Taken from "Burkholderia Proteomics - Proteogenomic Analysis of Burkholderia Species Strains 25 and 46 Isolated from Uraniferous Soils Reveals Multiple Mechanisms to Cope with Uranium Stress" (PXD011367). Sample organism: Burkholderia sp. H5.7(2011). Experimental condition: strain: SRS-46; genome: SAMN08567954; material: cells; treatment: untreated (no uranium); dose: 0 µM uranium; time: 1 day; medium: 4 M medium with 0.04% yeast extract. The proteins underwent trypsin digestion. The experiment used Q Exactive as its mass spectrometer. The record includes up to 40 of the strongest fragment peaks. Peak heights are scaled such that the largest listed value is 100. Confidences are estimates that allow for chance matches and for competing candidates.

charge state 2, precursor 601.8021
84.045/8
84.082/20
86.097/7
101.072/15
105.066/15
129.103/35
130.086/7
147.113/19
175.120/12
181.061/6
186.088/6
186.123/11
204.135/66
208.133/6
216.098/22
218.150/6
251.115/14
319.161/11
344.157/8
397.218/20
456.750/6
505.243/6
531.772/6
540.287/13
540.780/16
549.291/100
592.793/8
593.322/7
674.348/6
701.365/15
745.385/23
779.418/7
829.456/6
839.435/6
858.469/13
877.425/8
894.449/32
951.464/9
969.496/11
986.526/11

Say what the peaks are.
y1 +K at 147.113 | y2 +A at 218.150 | y6 at 674.348 | y7 +A at 745.385 | y8 +L at 858.469 | y9 +Q at 986.526 | y1-H2O at 129.103 | y1-NH3 at 130.086 | y9-NH3 at 969.496 | immonium E-H2O at 84.045 | immonium K-NH3 at 84.082 | immonium L/I at 86.097 | immonium Q at 101.072

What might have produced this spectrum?
* SEQLAQQEAAK - near certain

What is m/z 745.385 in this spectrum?
Peak m/z 745.385 -> y7: the last 7 residues (AQQEAAK), charge 1+.